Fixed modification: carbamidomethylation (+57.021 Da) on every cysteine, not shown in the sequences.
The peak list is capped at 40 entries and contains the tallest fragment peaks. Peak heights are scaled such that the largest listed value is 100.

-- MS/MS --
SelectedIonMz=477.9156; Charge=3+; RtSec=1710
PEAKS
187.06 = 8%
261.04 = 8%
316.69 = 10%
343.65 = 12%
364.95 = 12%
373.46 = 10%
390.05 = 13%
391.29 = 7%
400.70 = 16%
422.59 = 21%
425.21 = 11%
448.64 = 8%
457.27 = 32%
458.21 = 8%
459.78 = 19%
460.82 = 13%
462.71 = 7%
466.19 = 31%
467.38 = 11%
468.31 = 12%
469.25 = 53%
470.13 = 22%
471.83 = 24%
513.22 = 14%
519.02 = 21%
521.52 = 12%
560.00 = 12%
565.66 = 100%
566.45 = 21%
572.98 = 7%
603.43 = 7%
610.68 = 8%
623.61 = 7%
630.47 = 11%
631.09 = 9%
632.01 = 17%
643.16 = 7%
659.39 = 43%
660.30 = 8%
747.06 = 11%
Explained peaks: y2 261.04 | y3 390.05 | y4 519.02 | y5 632.01 | y5^2 316.69 | y6^2 373.46 | b5 572.98 | b6^2 343.65 | b7^2 400.70 | b8^2 457.27 | b9^2 521.52 | b11^2 643.16 | parent-H2O^3 471.83
Putative peptide: SKVEELNLEENK [99%]
PTMs: none
Precursor mass error: -0.2 ppm
Matched intensity: 28%
Measured neutral mass: 1430.725 Da
Stretches of unproven order: S1-E5

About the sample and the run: The proteins underwent trypsin digestion. Frag. method: CID. Fragment tolerance: 0.5 m/z.